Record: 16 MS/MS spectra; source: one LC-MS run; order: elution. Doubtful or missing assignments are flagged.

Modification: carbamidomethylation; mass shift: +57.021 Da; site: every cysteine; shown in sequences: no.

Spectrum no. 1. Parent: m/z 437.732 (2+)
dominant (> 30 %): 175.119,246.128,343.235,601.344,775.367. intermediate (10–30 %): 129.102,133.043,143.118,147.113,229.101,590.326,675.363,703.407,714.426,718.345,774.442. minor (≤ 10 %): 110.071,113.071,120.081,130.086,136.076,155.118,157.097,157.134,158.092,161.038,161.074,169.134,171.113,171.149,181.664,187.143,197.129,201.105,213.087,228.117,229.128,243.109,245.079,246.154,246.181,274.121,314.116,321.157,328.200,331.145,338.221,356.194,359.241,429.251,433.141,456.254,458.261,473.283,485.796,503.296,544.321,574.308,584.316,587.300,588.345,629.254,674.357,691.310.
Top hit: CLGANLAR
Confidence in the match: 0.50
Competing matches: CIGANLAR (0.50)
These differ only by I and L, which have the same mass.
Annotation, taking the likeliest candidate: y1 +R at 175.12, y2 +A at 246.15, y3 +L at 359.24, y4 +N at 473.28, y5 +A at 544.32, y6 +G at 601.34, y7 +L at 714.43, b2 +CL at 274.12, b3 +G at 331.15, y1-NH3 at 158.09, y2-NH3 at 229.13, y4-NH3 at 456.25, y6-NH3 at 584.32, a1 at 133.04, a2 at 246.13, int LG-CO at 143.12, int LG at 171.11, int GAN at 243.11, int LGAN at 356.19

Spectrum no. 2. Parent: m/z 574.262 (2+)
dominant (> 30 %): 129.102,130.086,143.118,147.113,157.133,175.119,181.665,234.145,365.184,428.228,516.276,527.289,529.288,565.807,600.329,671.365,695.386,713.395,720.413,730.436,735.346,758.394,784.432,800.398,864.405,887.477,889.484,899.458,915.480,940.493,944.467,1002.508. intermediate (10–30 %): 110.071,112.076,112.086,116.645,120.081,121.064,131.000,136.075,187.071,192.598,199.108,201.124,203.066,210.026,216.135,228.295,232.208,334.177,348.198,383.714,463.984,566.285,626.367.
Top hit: SDGESAAPWAR isolated at M+1
Confidence in the match: 0.99
Formula: C48H71N15O18
Monoisotopic mass: 1145.5102 Da
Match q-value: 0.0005
Protein match: Conserved protein (Rv0822c, I6WZI4)
Annotation: y1 +R at 175.12, y4 +PWA at 529.29, y5 +A at 600.33, y6 +A at 671.37, y7 +S at 758.39, y9 +GE at 944.47, b2 +SD at 203.07, imm. R-NH3 at 112.09

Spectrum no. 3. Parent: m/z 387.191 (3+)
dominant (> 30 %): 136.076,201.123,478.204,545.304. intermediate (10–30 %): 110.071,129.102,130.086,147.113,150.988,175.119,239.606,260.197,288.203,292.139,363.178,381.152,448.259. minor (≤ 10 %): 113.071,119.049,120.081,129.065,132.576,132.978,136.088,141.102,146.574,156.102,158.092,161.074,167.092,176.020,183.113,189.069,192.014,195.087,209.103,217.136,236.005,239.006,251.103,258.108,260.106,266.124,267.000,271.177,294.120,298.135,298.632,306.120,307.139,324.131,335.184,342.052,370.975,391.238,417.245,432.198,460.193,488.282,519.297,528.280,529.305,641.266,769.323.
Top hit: PGHADYAGMLK
Confidence in the match: 0.99
Formula: C51H78N14O15S
Monoisotopic mass: 1158.5492 Da
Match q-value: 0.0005
Protein match: Chorismate synthase (aroC, P9WPY1)
Annotation: y1 +K at 147.11, y2 +L at 260.20, y3 +M at 391.24, y4 +G at 448.26, y5 +A at 519.30, b3 +PGH at 292.14, b3++ at 146.57, b4 +A at 363.18, b5 +D at 478.20, b5++ at 239.61, b6 +Y at 641.27, b8 +AG at 769.32, y1-H2O at 129.10, y1-NH3 at 130.09, b5-H2O at 460.19, a4 at 335.18, int AGM at 260.11, int GHA at 266.12, int HAD at 324.13, int GHAD at 381.15, imm. H at 110.07, imm. Y at 136.08

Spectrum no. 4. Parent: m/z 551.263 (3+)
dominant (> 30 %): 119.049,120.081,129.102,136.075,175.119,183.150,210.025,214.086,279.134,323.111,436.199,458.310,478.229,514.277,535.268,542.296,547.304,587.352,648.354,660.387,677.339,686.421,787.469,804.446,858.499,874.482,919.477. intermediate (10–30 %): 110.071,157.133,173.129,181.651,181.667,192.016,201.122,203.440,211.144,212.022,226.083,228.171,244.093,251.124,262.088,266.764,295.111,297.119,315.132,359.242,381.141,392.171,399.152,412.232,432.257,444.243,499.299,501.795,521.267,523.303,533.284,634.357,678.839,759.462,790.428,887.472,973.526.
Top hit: FM[Oxidation]SVNHDGVLVCTR isolated at M+1
Confidence in the match: 0.99
Formula: C69H111N21O22S2
Monoisotopic mass: 1649.7654 Da
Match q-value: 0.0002
Protein match: Uncharacterized oxidoreductase Rv0769 (Rv0769, P9WGQ9)
Annotation: y1 +R at 175.12, y3 +CT at 436.20, y4 +V at 535.27, y5 +L at 648.35, y7 +GV at 804.45, y8 +D at 919.48, y12++ at 678.84, b2 +FM[Oxidation] at 295.11, imm. H at 110.07, imm. F at 120.08

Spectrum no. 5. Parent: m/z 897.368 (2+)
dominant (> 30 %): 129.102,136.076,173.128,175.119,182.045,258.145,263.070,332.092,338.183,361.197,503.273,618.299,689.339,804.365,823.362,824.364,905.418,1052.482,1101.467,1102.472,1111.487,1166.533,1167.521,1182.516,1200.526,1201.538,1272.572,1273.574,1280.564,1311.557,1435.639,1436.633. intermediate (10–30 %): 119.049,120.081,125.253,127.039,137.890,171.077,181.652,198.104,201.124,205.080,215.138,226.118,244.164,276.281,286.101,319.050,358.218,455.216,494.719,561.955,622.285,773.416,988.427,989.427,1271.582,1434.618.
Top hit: DM[Oxidation]SYNNFTDADAAWR isolated at M+1
Confidence in the match: 0.99
Formula: C76H105N21O28S
Monoisotopic mass: 1791.7159 Da
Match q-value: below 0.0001
Protein match: Bifunctional purine biosynthesis protein PurH (purH, P9WHM7)
Annotation: y1 +R at 175.12, y2 +W at 361.20, y4 +AA at 503.27, y5 +D at 618.30, y6 +A at 689.34, y7 +D at 804.37, y8 +T at 905.42, y9 +F at 1052.48, y10 +N at 1166.53, y11 +N at 1280.56, b2 +DM[Oxidation] at 263.07, b3-CH4SO at 286.10, b3-H2O at 332.09, imm. F at 120.08, imm. Y at 136.08

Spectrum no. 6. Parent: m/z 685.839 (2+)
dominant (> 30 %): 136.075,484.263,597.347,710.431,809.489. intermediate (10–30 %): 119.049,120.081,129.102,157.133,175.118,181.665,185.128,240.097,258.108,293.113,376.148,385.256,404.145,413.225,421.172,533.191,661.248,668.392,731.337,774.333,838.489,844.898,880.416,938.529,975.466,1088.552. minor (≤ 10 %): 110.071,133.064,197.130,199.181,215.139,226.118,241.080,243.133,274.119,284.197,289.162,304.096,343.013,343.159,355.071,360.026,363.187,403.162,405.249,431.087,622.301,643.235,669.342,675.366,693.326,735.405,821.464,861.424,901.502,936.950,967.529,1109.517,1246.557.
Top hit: DGMQEPLVDPLR isolated at M+1
Confidence in the match: 0.40
Competing matches: DGMQ[Deamidated]EPLVDPLR (0.10); other (0.50)
Either deamidation, or the instrument picked a heavier isotope.
Annotation, taking the likeliest candidate: y1 +R at 175.12, y3 +PL at 385.26, y7 at 809.49, y7++ at 405.25, y8 +E at 938.53, b3 +DGM at 304.10

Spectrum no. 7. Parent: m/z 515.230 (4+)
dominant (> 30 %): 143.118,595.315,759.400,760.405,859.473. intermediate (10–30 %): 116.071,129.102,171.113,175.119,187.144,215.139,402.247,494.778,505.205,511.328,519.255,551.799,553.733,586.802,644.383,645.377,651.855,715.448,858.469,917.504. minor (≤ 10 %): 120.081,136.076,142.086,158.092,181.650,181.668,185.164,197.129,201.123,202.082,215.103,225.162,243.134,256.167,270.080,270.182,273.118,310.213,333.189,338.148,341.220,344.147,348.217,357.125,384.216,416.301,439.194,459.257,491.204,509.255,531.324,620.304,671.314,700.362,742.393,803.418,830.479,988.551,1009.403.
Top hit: YM[Oxidation]HHYNFPPFSTGETGR isolated at M+1
Confidence in the match: 0.85
Competing matches: other (0.15)
Formula: C93H125N25O27S
Monoisotopic mass: 2055.8897 Da
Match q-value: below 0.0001
Protein match: Polyribonucleotide nucleotidyltransferase (pnp, P9WI57)
Annotation: y1 +R at 175.12, y3 +TG at 333.19, y5 +GE at 519.26, y6 +T at 620.30, b7 at 1009.40, b7++ at 505.21, b8++ +P at 553.73, y1-NH3 at 158.09, imm. F at 120.08, imm. Y at 136.08

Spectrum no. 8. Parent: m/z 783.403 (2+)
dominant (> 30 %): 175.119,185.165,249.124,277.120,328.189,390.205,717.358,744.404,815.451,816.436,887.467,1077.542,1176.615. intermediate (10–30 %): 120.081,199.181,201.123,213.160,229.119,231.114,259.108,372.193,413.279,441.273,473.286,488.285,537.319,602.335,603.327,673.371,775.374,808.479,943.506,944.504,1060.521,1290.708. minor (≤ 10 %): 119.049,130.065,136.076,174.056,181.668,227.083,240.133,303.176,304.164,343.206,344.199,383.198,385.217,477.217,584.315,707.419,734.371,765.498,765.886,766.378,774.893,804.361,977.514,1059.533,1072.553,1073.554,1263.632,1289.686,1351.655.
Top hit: EFLVW[Trp->Kynurenin]AVNDAIER
Confidence in the match: 0.90
Formula: C71H108N18O22
Monoisotopic mass: 1564.7886 Da
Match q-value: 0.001
Protein match: Probable transcriptional regulatory protein (Possibly TetR-family) (Rv0144, P96821)
Annotation: y1 +R at 175.12, y2 +E at 304.16, y4 +AI at 488.29, y6 +ND at 717.36, y7 +V at 816.44, y8 +A at 887.47, y9 +W[Trp->Kynurenin] at 1077.54, y10 +V at 1176.62, y11 +L at 1289.69, b2 +EF at 277.12, b3 +L at 390.21, y9-H2O at 1059.53, b2-H2O at 259.11, b3-H2O at 372.19, b9-H2O at 1060.52, a2 at 249.12, precursor-NH3++ at 774.89, int LV-CO at 185.17, int LV at 213.16, imm. F at 120.08

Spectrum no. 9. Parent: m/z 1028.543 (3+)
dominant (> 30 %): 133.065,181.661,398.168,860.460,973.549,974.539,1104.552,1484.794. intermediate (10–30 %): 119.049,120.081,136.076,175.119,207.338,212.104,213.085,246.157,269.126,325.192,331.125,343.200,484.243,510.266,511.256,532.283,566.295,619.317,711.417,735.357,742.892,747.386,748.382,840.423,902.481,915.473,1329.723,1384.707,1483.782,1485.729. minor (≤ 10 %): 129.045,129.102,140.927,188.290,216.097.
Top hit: GTAIQPIYGPTLDGTLPGN[Deamidated]EIIIQSSVGNR isolated at M+1
Confidence in the match: 0.90
Formula: C135H220N36O46
Monoisotopic mass: 3081.5982 Da
Protein match: Possible membrane protein (Rv1230c, O86313)
Annotation: y1 +R at 175.12, y5 at 532.28, y6 +S at 619.32, y7 +Q at 747.39, y8 +I at 860.46, y9 +I at 973.55, y14 at 1484.79, y14++ at 742.89, b4 at 343.20, b14 at 1384.71, b3-H2O at 212.10, b4-H2O at 325.19, int PTLDG at 484.24, imm. Y at 136.08, y7 M+1 at 748.38

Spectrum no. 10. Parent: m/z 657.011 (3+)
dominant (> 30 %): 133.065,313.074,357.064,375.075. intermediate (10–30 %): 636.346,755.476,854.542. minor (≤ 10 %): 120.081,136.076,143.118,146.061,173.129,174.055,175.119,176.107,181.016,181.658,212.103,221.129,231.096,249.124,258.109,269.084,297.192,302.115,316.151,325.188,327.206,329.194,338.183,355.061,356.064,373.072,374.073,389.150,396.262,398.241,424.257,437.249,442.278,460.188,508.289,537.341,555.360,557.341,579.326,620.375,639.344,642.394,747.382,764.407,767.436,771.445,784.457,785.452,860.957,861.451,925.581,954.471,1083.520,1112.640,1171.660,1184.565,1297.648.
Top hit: FTPGGLVLTEW[Trp->Kynurenin]QGAAVYR
Confidence in the match: 0.90
Formula: C91H137N23O26
Monoisotopic mass: 1968.0105 Da
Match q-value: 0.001
Protein match: Conserved protein (Rv0831c, O53842)
Annotation: y1 +R at 175.12, y2 +Y at 338.18, y3 +V at 437.25, y4 +A at 508.29, y5 +A at 579.33, y6 +G at 636.35, y7 +Q at 764.41, y8 +W[Trp->Kynurenin] at 954.47, y9 +E at 1083.52, y10 +T at 1184.57, y11 +L at 1297.65, y16++ at 860.96, b2 +FT at 249.12, b8 at 785.45, y7-NH3 at 747.38, b8-H2O at 767.44, a2 at 221.13, imm. F at 120.08, imm. Y at 136.08, y16++ M+1 at 861.45

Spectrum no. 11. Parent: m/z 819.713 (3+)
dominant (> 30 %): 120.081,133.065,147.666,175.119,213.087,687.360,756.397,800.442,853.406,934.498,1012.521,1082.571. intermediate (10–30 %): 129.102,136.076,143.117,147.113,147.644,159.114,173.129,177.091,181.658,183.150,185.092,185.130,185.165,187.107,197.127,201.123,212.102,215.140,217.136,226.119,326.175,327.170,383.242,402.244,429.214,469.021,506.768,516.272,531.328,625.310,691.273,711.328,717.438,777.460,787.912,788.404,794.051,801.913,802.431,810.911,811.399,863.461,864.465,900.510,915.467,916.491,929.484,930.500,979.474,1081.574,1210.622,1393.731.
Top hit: SVGCSAYENDFTLPDIPTQWR isolated at M+1
Confidence in the match: 0.90
Formula: C108H158N28O36S
Monoisotopic mass: 2455.1114 Da
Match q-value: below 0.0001
Annotation: y1 +R at 175.12, y5 at 687.36, y6 +I at 800.44, y7 +D at 915.47, y8 +P at 1012.52, y8++ at 506.77, b2 +SV at 187.11, b3-H2O at 226.12, a2 at 159.11, imm. F at 120.08, imm. Y at 136.08

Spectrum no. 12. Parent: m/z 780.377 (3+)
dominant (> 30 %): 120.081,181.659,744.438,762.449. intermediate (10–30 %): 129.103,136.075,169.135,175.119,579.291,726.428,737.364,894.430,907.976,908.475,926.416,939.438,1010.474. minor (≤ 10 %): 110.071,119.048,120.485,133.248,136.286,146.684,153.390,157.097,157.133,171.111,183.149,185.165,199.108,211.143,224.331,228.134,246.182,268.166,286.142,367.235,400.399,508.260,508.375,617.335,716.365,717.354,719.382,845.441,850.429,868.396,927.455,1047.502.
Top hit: AALPAGAASLDAGDFAAMSAAAFDR isolated at M+1
Confidence in the match: 0.90
Formula: C101H156N28O34S
Monoisotopic mass: 2337.1059 Da
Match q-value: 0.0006
Protein match: Dethiobiotin synthetase BioD (bioD, P9WPQ5)
Annotation: y1 +R at 175.12, y4 +AFD at 508.26, y5 +A at 579.29, y7 +SA at 737.36, y8 +M at 868.40, y9 +A at 939.44, y10 +A at 1010.47, imm. F at 120.08

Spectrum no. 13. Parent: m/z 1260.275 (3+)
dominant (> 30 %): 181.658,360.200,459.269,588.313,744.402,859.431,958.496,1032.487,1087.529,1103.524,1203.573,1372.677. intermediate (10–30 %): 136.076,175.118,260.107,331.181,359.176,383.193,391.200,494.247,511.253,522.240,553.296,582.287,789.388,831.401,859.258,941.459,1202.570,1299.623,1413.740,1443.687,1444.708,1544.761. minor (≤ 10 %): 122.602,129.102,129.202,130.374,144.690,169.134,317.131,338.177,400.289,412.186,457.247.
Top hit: AMGVYPGLDGAAPVIGGECVGYVTAIGDEVDGVEVGQR isolated at M+1
Confidence in the match: 0.99
Formula: C163H257N43O56S2
Monoisotopic mass: 3776.8026 Da
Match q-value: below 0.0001
Protein match: Phenolphthiocerol/phthiocerol polyketide synthase subunit C (ppsC, P96202)
Annotation: y1 +R at 175.12, y3 +GQ at 360.20, y4 +V at 459.27, y5 +E at 588.31, y7 +GV at 744.40, y8 +D at 859.43, y9 +V at 958.50, y10 +E at 1087.53, y11 +D at 1202.57, y13 +IG at 1372.68, y15 +TA at 1544.76, b3 +AMG at 260.11, b4 +V at 359.18, b5 +Y at 522.24, b11 at 1032.49, b12 +A at 1103.52, a4 at 331.18, a5 at 494.25, int CVG at 317.13, int PGLD at 383.19, int PGLDGA at 511.25, int PVIGGE at 553.30, imm. Y at 136.08, y11 M+1 at 1203.57

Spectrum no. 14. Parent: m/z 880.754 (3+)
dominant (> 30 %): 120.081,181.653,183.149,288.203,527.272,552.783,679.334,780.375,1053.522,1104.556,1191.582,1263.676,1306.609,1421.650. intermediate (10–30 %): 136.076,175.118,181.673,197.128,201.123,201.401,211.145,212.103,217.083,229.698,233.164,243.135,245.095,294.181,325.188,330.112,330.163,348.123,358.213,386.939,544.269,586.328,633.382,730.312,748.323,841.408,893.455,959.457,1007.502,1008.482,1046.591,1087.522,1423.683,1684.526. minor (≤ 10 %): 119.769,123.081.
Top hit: MSEISEAPLFIDDSPNLTMMEIR isolated at M+1
Confidence in the match: 0.99
Formula: C113H183N27O39S3
Monoisotopic mass: 2638.2329 Da
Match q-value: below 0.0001
Protein match: Replicative DNA helicase DnaB (dnaB, P9WMR3)
Annotation: y1 +R at 175.12, y2 +I at 288.20, y5 +MME at 679.33, y6 +T at 780.38, y7 +L at 893.46, y8 +N at 1007.50, y9 +P at 1104.56, y9++ at 552.78, y10 +S at 1191.58, y11 +D at 1306.61, y12 +D at 1421.65, y14++ +FI at 841.41, b3 +MSE at 348.12, b7 at 748.32, y9-NH3++ at 544.27, b3-H2O at 330.11, b7-H2O at 730.31, b10-H2O at 1087.52, int PL-CO at 183.15, int IS at 201.12, int PL at 211.15, int PN at 212.10, int SE at 217.08, int EI at 243.14, int PNL at 325.19, int PLF at 358.21, int PLFID at 586.33, imm. F at 120.08

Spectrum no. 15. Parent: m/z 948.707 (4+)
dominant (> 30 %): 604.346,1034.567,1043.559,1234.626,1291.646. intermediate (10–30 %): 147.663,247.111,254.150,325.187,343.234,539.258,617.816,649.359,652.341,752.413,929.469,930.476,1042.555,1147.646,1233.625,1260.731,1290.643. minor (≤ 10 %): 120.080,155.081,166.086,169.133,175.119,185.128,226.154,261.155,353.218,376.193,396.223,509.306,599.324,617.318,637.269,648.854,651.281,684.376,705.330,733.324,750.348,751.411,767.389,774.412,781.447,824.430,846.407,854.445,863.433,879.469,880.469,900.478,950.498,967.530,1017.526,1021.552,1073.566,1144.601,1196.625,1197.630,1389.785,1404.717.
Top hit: IALPGTEVWAIDGDGCFQMTN[Deamidated]QELATCAVEGIPVK
Confidence in the match: 0.25
Competing matches: IALPGTEVWAIDGDGCFQMTNQELATCAVEGIPVK isolated at M+1 (0.15); IALPGTEVWAIDGDGCFQMTNQ[Deamidated]ELATCAVEGIPVK (0.05); IALPGTEVWAIDGDGCFQ[Deamidated]MTNQELATCAVEGIPVK (0.05); other (0.50)
Either deamidation, or the instrument picked a heavier isotope.
Annotation, taking the likeliest candidate: y3 +PVK at 343.23, y10 at 1073.57, y11 +A at 1144.60, b2 +IA at 185.13, b8 at 781.45, b9 +W at 967.53, imm. F at 120.08

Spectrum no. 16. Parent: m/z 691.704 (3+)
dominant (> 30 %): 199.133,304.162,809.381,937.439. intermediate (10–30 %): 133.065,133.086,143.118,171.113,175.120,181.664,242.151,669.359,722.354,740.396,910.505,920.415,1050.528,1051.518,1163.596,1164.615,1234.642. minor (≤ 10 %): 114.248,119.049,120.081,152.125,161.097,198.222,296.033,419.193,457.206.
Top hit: AVIDQAAAVAILQSW[Trp->Kynurenin]LDER
Confidence in the match: 0.85
Competing matches: other (0.15)
Formula: C91H149N25O30
Monoisotopic mass: 2072.0902 Da
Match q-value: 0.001
Protein match: Putative pre-16S rRNA nuclease (Rv2554c, P9WGV7)
Annotation: y1 +R at 175.12, y2 +E at 304.16, y3 +D at 419.19, y5 +W[Trp->Kynurenin]L at 722.35, y6 +S at 809.38, y7 +Q at 937.44, y8 +L at 1050.53, y10 +AI at 1234.64, b2 +AV at 171.11, b7 at 669.36, b8 +A at 740.40, b10 +VA at 910.51, y7-NH3 at 920.42, a2 at 143.12, int LQ at 242.15

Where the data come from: The biological source of the sample is Mycobacterium tuberculosis H37Rv. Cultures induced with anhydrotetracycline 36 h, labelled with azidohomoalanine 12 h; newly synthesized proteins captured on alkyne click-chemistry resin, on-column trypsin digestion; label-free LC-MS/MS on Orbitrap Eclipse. Protease: trypsin. The measurements were made on Orbitrap Eclipse.